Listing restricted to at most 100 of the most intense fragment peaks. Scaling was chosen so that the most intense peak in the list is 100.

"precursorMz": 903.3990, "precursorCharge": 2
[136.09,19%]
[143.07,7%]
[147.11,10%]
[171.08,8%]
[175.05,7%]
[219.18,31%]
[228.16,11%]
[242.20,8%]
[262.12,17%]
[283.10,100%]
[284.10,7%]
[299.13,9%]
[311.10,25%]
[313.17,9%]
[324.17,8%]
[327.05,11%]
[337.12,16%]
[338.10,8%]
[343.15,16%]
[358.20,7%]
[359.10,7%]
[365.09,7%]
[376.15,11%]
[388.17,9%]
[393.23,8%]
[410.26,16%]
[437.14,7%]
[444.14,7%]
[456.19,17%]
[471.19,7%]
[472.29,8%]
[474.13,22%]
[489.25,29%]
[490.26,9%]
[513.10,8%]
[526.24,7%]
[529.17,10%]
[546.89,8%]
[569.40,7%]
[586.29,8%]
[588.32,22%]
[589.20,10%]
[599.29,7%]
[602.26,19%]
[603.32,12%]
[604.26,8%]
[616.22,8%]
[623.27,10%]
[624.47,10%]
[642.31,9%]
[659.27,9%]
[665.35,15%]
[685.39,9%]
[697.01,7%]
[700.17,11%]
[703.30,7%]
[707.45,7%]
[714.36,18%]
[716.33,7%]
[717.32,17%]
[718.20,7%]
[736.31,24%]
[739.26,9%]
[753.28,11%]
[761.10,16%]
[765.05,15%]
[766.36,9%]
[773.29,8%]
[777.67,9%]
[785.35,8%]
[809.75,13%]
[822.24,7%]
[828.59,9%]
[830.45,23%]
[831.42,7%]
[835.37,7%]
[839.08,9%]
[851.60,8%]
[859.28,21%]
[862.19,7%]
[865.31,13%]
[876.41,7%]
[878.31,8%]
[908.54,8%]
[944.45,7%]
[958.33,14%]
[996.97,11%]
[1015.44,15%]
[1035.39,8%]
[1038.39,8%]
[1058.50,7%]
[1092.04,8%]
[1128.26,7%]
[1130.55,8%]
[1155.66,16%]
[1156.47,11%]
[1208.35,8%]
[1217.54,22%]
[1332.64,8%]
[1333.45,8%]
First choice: M[Oxidation]YYDSDANLDILNDK
Confidence in the match: 99%
Mods: oxidation on M1
Chemical formula: C77H116N18O30S
Explained intensity: 39%
Backbone bonds with an ion: 13 of 14
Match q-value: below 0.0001
Measured neutral mass: 1804.783 Da
Identified fragments: 147.11 y1, 262.12 y2, 376.15 y3, 489.25 y4, 602.26 y5, 717.32 y6, 830.45 y7, 944.45 y8, 1015.44 y9, 1130.55 y10, 1217.54 y11, 1332.64 y12, 311.10 b2, 474.13 b3, 589.20 b4, 862.19 b7, 358.20 y3-H2O, 359.10 y3-NH3, 471.19 y4-H2O, 456.19 b3-H2O, 773.29 b6-H2O, 958.33 b8-H2O, 283.10 a2, 136.09 imm Y, 490.26 y4 isotope, 718.20 y6 isotope, 831.42 y7 isotope, 1333.45 y12 isotope

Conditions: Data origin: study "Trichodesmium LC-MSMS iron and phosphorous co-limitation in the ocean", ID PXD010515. Species: Trichodesmium erythraeum IMS101. The sample: strain: IMS101. The proteins were cleaved with trypsin. MS instrument: Orbitrap Fusion. MS2 resolution: low (0.5 m/z tolerance).